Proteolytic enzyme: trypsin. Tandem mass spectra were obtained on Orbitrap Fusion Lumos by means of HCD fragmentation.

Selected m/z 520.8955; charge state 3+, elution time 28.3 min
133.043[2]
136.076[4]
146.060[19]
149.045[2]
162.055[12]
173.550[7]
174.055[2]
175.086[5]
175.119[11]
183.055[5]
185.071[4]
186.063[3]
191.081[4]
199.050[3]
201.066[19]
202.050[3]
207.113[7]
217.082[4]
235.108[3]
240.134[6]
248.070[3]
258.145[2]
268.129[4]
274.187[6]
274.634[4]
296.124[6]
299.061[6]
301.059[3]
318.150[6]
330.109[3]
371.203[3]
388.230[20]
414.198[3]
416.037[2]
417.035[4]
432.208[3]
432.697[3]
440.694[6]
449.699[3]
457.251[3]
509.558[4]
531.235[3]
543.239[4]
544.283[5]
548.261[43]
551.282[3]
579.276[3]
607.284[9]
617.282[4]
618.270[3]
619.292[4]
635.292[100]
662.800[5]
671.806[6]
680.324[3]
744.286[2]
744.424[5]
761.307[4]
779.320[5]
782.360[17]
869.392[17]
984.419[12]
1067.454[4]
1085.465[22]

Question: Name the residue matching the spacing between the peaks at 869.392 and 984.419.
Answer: That is a gap of 115.027, so it matches aspartate (D) (residue mass 115.027).

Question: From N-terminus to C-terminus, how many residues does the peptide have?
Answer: It has 12 residues.

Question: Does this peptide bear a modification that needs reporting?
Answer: Yes, the peptide carries dioxidation on W1 and carbamidomethylation on C9.

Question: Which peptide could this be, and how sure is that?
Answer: W(diox)EKTDSFSC(cam)NVR
Match confidence: very likely

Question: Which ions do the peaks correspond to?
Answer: imm C(cam) 133.043, y1 175.119, a1 191.081, internal-SF-CO 207.113, internal-TD 217.082, internal-SF 235.108, internal-EK-H2O 240.134, internal-SC(cam) 248.070, internal-EK 258.145, y2 274.187, y4^2+ 274.634, y5^2+ 318.150, b2-H2O 330.109, y3-NH3 371.203, y3 388.230, internal-KTDS 432.208, y4-NH3 531.235, y9^2+ 543.239, y4 548.261, y10^2+ 607.284, y5-H2O 617.282, y5-NH3 618.270, y5 635.292, y11-H2O^2+ 662.800, y11^2+ 671.806, b6-H2O 761.307, b6 779.320, y6 782.360, y7 869.392, y8 984.419, y9-H2O 1067.454, y9 1085.465

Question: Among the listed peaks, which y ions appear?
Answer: y1, y2, y3, y4, y5, y6, y7, y8, y9, y10 and y11.